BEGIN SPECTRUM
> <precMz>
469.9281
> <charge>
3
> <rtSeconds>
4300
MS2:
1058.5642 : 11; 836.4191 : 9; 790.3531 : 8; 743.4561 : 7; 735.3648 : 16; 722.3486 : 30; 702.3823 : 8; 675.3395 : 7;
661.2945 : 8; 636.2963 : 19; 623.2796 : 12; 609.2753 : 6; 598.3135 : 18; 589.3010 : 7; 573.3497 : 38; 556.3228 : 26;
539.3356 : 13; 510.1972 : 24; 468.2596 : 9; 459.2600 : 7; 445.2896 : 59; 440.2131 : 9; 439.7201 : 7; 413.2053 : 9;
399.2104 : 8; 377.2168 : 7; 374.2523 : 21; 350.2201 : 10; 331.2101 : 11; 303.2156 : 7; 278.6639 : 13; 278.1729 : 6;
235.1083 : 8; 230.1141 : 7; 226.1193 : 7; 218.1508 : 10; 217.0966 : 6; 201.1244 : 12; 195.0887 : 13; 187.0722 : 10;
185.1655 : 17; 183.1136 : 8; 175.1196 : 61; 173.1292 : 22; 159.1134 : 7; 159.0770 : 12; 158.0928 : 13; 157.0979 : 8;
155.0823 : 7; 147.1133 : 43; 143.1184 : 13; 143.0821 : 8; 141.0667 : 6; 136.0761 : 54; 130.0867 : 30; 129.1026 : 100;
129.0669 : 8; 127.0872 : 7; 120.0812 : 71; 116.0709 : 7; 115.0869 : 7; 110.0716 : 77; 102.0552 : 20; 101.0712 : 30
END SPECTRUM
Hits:
1) LVHGEEGLQAAKR	firm
Modifications: none
Elemental formula: C60H102N20O19
Theoretical neutral mass: 1406.7630 Da
Share of listed intensity explained: 40%
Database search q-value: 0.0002
Measured neutral mass: 1406.762 Da
Order not fixed by the main ion series: L1-V2, G4-E6
Fragment annotation: 175.1196 -> y(1), 303.2156 -> y(2), 374.2523 -> y(3), 445.2896 -> y(4), 573.3497 -> y(5), 743.4561 -> y(7), 1058.5642 -> y(10), 598.3135 -> y(11)++, 399.2104 -> y(11)+++, 350.2201 -> b(3), 722.3486 -> b(7), 158.0928 -> y(1)-NH3, 556.3228 -> y(5)-NH3, 278.6639 -> y(5)-NH3++, 185.1655 -> a(2), 101.0712 -> Imm-Q, 102.0552 -> Imm-E, 110.0716 -> Imm-H

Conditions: Experimental condition: organism: human gut metagenome; material: feces; clinical group: healthy. Protein cleavage by trypsin. For these measurements the instrument was orbitrap and fragmentation was done by HCD.